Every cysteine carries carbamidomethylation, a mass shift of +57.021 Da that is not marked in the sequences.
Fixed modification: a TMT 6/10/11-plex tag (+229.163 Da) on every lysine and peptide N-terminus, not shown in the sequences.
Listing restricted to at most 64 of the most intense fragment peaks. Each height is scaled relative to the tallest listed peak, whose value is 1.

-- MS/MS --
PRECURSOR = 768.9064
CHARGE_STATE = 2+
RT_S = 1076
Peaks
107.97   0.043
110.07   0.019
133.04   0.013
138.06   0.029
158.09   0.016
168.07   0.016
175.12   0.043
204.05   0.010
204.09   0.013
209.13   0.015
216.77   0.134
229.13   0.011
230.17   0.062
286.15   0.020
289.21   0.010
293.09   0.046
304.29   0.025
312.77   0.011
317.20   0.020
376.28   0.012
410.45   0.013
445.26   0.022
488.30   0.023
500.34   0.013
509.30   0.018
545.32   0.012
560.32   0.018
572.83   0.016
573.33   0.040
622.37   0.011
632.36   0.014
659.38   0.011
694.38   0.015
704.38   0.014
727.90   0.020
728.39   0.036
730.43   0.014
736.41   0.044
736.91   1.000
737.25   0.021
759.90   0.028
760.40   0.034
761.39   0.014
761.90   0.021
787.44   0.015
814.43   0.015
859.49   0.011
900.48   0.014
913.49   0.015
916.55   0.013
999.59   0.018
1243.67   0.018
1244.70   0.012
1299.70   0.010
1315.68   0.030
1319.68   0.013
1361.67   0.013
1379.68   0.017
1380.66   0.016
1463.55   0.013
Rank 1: SQQSM[+15.9949]AVGSLGAR
Conf.: 0.90
Modifications: oxidation on M5; Formula: C59[13C]4H110N19[15N]O22S; Precursor error: +3.5 ppm; Matched intensity: 59%; Bond coverage: 6 of 12; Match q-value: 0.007; Order taken from the database: Q3-M5, G8-A12
Fragment assignments: 175.12 y1 +R; 560.32 y6; 659.38 y7 +V; 730.43 y8 +A; 317.20 b1 +S; 445.26 b2 +Q; 158.09 y1-NH3; 229.13 y2-NH3; 286.15 y3-NH3; 814.43 b6-CH4SO; 913.49 b7-CH4SO; 289.21 a1; 736.91 prec-CH4SO++; 759.90 prec-H2O++; 230.17 whole tag; 760.40 prec-H2O++ iso1

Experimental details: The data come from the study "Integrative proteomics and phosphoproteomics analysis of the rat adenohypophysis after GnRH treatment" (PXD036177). Source organism: Rattus norvegicus. The sample: material: adenohypophysis; multiplexed conditions: negative control and GnRH (gonadorelin) treated. Proteolytic enzyme: trypsin. Instrument used: Q Exactive HF. Fragmentation used: HCD.